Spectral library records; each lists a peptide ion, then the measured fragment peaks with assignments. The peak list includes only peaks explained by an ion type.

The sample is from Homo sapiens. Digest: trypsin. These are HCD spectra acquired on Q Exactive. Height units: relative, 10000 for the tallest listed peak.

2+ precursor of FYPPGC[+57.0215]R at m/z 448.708
70.07 = 10000 immonium P
112.09 = 396 immonium R-NH3
120.08 = 6372 immonium F
133.04 = 183 immonium C(cam)
136.08 = 7256 immonium Y
155.08 = 293 int PG
158.09 = 241 y1-NH3
175.12 = 1484 y1
245.11 = 2017 y4²⁺
283.14 = 3438 a2
293.64 = 4192 y5²⁺
311.14 = 280 b2
315.11 = 192 int PGC[+57.0215]
392.17 = 498 y3
472.19 = 598 y4-NH3
489.22 = 5249 y4
569.25 = 387 y5-NH3
586.27 = 3689 y5
Chance of being right: 90%